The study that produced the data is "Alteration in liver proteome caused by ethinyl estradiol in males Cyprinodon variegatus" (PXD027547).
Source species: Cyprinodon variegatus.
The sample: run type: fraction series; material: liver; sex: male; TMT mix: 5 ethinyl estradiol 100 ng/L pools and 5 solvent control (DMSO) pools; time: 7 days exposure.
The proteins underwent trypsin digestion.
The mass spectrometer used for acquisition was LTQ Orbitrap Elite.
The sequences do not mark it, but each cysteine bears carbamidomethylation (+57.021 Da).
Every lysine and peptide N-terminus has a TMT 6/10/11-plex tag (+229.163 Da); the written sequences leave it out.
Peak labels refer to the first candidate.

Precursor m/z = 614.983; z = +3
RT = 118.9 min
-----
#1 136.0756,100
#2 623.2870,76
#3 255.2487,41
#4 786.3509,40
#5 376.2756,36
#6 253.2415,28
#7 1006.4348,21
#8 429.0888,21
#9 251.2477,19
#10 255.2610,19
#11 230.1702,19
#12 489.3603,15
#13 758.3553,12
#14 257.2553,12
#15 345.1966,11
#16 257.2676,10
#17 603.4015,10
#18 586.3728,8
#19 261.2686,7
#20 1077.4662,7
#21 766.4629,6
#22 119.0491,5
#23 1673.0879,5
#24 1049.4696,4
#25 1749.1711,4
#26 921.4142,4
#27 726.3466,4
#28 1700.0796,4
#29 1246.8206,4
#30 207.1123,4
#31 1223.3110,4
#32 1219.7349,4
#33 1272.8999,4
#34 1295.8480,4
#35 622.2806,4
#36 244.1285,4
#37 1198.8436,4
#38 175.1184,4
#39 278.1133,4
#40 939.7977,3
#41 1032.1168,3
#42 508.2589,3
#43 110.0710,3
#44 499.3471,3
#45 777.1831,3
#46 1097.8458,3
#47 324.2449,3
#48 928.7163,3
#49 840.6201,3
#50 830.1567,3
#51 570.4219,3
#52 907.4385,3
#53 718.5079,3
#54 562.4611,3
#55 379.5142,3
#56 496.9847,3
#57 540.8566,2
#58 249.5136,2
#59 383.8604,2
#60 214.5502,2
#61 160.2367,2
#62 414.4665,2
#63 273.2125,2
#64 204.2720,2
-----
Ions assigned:
immonium Y 136.0756
intact tag 230.1702
internal YN 278.1133
b1 345.1966
y1 376.2756
y2 489.3603
b2 508.2589
y3-NH3 586.3728
y3 603.4015
b3 623.2870
a4 758.3553
y4 766.4629
b4 786.3509
b6 1006.4348
a7 1049.4696
b7 1077.4662
Peptide call: DYDYYGAYNIK
Confidence: very high, 99%
Other candidates: none
Molecular formula: C81[13C]8H125N15[15N]2O25
Calculated mass: 1841.9242 Da
Order not shown by the fragments: Y5-G6